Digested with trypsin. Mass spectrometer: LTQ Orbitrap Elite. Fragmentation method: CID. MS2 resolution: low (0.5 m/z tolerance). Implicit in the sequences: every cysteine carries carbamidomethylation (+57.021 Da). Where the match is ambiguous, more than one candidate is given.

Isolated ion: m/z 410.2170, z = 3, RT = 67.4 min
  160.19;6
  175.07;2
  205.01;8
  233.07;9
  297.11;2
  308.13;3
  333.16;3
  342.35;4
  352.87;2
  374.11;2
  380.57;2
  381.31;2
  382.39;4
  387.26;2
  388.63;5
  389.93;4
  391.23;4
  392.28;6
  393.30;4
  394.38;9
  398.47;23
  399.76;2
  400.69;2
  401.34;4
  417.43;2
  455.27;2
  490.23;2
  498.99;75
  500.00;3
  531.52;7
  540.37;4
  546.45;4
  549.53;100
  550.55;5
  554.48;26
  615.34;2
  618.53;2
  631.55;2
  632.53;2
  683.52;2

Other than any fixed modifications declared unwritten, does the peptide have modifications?
No, there is none to report.

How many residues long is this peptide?
Peptide length = 10 residues.

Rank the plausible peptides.
MTSLIHELER (confident)

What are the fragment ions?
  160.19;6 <?>
  175.07;2 <y1>
  205.01;8 <?>
  233.07;9 <b2>
  297.11;2 <?>
  308.13;3 <?>
  333.16;3 <?>
  342.35;4 <?>
  352.87;2 <?>
  374.11;2 <?>
  380.57;2 <?>
  381.31;2 <?>
  382.39;4 <?>
  387.26;2 <?>
  388.63;5 <?>
  389.93;4 <?>
  391.23;4 <?>
  392.28;6 <?>
  393.30;4 <?>
  394.38;9 <?>
  398.47;23 <?>
  399.76;2 <?>
  400.69;2 <?>
  401.34;4 <?>
  417.43;2 <?>
  455.27;2 <y7^2>
  490.23;2 <?>
  498.99;75 <y8^2>
  500.00;3 <?>
  531.52;7 <?>
  540.37;4 <?>
  546.45;4 <?>
  549.53;100 <y9^2>
  550.55;5 <?>
  554.48;26 <?>
  615.34;2 <?>
  618.53;2 <?>
  631.55;2 <?>
  632.53;2 <?>
  683.52;2 <?>

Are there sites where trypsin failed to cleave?
Missed sites: 0.

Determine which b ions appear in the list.
b2.